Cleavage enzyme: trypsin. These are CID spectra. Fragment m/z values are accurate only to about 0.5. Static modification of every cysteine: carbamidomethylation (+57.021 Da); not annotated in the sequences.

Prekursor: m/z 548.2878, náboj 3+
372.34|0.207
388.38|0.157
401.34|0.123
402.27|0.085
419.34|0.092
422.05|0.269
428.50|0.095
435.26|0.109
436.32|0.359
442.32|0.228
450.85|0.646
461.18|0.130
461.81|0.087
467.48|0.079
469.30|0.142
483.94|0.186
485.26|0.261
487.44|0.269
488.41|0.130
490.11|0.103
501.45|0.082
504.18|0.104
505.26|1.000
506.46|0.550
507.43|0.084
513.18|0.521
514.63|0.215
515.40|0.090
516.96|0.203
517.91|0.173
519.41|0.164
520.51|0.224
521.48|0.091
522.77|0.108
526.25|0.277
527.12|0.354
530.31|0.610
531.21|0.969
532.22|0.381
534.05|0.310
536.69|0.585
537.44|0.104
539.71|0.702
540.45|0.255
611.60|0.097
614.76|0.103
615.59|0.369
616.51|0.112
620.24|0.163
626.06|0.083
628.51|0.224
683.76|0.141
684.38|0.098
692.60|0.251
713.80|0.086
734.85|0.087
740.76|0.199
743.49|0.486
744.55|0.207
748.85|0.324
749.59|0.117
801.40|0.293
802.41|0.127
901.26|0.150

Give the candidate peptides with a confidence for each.
RQEASDNVQQVQIK - 0.99

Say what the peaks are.
y3 (388.38), y4 (487.44), y6 (743.49), y7 2+ (422.05), y9 2+ (536.69), y11 2+ (615.59), b4 (485.26), b7 (801.40), b7 2+ (401.34), b8 2+ (450.85), b11 2+ (628.51), b12 2+ (692.60), b13 2+ (748.85), b4-H2O (467.48), y6 isotope (744.55), b7 isotope (802.41)

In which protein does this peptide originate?
Cyclic-di-AMP phosphodiesterase PgpH (pgpH, P46344), residues 231 to 244.

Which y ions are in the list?
y3, y4, y6, y7, y9 and y11.

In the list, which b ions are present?
b4, b7, b8, b11, b12 and b13.